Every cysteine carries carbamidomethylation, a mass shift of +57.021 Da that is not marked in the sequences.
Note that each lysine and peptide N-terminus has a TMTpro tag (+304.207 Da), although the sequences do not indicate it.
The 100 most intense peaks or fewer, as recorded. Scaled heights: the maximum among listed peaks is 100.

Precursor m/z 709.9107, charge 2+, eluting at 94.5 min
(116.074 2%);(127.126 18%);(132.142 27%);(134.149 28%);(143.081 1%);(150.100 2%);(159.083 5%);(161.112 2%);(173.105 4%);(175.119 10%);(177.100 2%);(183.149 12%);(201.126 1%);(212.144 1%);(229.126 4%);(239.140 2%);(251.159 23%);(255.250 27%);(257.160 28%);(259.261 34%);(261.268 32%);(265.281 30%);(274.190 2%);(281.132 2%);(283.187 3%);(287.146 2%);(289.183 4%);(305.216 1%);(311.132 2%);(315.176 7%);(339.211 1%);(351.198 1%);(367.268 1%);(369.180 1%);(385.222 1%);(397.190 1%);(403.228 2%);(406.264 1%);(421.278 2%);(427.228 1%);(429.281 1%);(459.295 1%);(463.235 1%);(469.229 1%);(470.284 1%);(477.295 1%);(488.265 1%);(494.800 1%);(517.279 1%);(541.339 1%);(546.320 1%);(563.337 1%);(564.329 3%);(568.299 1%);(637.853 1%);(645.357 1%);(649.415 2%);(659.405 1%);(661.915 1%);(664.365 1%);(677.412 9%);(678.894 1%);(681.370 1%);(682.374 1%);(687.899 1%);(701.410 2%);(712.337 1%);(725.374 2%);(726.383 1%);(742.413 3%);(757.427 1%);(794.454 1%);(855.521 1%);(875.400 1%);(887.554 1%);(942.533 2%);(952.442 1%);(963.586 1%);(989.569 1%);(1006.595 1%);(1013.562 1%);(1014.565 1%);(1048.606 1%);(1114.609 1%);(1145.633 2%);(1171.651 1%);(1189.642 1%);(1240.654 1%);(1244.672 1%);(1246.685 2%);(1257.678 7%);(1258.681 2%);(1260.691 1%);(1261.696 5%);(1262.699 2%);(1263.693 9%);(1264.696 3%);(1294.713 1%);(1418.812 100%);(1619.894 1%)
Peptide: TASIPLEEVR (0.99)
Modified residues: only the fixed ones; Chemical formula: C56[13C]7H108N14[15N]2O20; Calculated monoisotopic mass: 1417.8101 Da; Backbone bonds with an ion: 9 of 9; Protein match: Large ribosomal subunit protein mL38 (Mrpl38, A0A3L7HA03); Taxon: Cricetulus griseus; Residues whose order the peaks leave open: none
Annotation:
127.126,reporter
132.142,reporter
134.149,reporter
175.119,y1
257.160,y2-17
274.190,y2
305.216,intact tag
385.222,y3-18
403.228,y3
406.264,b1
459.295,b2-18
477.295,b2
546.320,b3-18
564.329,b3
645.357,y5
659.405,b4-18
677.412,b4
701.410,parent-17^2
725.374,y6-17
726.383,y6-17 13C
742.413,y6
887.554,b6
942.533,y8
1013.562,y9
1014.565,y9 13C
1145.633,b8
1418.812,parent

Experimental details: The sample analysed here came from Cricetulus griseus. Sample details: run type: fraction series; strain: CHO-K1 GS; material: cells; extract: tryptic peptides, high pH reversed-phase fraction; fraction: fraction 2. Enzyme used for proteolysis: trypsin. Data acquired on timsTOF Pro.